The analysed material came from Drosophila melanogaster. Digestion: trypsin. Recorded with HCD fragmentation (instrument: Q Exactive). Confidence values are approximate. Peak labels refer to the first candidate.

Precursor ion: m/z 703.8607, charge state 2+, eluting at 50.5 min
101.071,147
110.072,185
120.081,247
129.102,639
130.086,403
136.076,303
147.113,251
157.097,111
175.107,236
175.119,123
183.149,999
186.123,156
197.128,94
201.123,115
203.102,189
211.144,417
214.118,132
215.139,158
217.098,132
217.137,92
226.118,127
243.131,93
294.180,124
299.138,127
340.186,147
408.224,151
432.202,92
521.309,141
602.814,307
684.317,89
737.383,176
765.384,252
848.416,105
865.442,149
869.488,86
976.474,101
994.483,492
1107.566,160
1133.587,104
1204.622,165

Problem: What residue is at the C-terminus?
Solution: Lysine, symbol K.

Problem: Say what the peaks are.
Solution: imm(Q) = 101.07 | imm(F) = 120.08 | y1-H2O = 129.10 | y1-NH3 = 130.09 | y1 = 147.11 | a2 = 175.11 | internal PI-CO = 183.15 | b2 = 203.10 | internal PI = 211.14 | y2 = 294.18 | internal PIE = 340.19 | y3 = 408.22 | y4 = 521.31 | y10^2 = 602.81 | internal PIEQTD = 684.32 | y6 = 737.38 | y7-NH3 = 848.42 | y7 = 865.44 | y8-H2O = 976.47 | y8 = 994.48 | y9 = 1107.57 | y10 = 1204.62

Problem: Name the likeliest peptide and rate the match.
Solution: TTPIEQTDLNFK
Est. probability: 99%

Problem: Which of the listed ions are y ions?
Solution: y1, y2, y3, y4, y6, y7, y8, y9 and y10.

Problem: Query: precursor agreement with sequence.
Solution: The calculated m/z comes out at 703.8617, for an error of -1.5 ppm.

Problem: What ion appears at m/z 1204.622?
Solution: m/z 1204.622 = y10; the last 10 residues (PIEQTDLNFK), charge 1+.